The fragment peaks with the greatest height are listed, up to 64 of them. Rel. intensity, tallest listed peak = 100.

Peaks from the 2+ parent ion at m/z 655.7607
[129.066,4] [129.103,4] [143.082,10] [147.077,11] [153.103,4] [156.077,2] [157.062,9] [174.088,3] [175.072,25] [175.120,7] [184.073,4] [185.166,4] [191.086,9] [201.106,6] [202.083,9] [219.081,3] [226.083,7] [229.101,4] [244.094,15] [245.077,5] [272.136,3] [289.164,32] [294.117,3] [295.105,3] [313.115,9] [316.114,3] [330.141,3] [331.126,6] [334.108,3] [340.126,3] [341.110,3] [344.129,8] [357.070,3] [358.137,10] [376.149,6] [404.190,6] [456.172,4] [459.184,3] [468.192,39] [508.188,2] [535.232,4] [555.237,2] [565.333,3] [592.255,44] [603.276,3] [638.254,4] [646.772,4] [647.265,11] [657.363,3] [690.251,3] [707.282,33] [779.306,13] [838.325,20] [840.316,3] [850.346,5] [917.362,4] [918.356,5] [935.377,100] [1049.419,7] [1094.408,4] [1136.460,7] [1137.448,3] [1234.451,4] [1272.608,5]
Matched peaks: [(147.077, "a(2)"), (157.062, "b(2)-H2O"), (174.088, "SN-CO internal"), (175.072, "b(2)"), (175.120, "y(1)"), (184.073, "SN-H2O internal"), (201.106, "PM-CO internal"), (202.083, "SN internal"), (229.101, "PM internal"), (244.094, "b(3)-H2O"), (272.136, "y(2)-NH3"), (289.164, "y(2)"), (344.129, "PMD internal"), (358.137, "b(4)-H2O"), (376.149, "b(4)"), (404.190, "y(3)"), (456.172, "b(5)-NH3"), (459.184, "y(8)-H2O++"), (468.192, "y(8)++"), (535.232, "y(4)"), (592.255, "y(5)"), (690.251, "y(6)-NH3"), (707.282, "y(6)"), (838.325, "y(7)"), (917.362, "y(8)-H2O"), (918.356, "y(8)-NH3"), (935.377, "y(8)"), (1049.419, "y(9)"), (1136.460, "y(10)")]
Ranking:
#1 SSSNPMDGMDNR	near certain
Modifications: none | Intensity explained: 74% | Bonds covered: 10 of 11 | Taxon: Homo sapiens | Neutral mass: 1309.507 Da | Order not shown by the fragments: none

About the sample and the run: Derived from Homo sapiens. Fragmentation method: HCD.